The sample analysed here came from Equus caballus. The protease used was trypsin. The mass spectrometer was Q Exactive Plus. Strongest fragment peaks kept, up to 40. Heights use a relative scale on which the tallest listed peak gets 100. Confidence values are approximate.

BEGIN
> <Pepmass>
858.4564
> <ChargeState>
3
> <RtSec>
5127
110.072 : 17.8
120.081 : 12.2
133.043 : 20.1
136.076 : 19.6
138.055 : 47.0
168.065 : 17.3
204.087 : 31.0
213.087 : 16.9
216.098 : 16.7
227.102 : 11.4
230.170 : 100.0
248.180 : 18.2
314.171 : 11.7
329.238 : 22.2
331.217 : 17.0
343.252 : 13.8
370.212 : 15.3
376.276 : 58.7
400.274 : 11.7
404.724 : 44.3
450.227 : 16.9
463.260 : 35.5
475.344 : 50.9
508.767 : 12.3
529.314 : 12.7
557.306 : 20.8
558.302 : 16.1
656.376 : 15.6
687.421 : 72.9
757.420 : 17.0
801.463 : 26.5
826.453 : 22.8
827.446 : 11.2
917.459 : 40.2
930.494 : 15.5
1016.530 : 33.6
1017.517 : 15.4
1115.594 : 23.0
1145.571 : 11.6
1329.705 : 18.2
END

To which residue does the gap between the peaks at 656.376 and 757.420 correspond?
The gap amounts to 101.044; the matching residue is threonine (T) at residue mass 101.048.

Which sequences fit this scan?
(tmt)-TPEVTC(cam)VVVDVSQENPDVK(tmt), very high

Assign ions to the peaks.
y1	376.28
y2	475.34
y4	687.42
y5	801.46
y6	930.49
b1	331.22
b3	557.31
b4	656.38
b5	757.42
b6	917.46
b7	1016.53
b8	1115.59
b10	1329.71
a2	400.27
a3	529.31
int PD	213.09
int SQ	216.10
int PE	227.10
int VVD	314.17
imm. C(cam)	133.04
tag ion	230.17

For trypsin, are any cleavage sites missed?
Missed cleavages: none.

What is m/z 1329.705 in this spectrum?
At m/z 1329.705: b10, corresponding to the first 10 residues (TPEVTCVVVD), charge 1+.

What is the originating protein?
Immunoglobulin gamma 1 heavy chain constant region (IGHC1, Q95M34), residues 144 to 162; the same sequence is also encoded elsewhere (other genes: 1).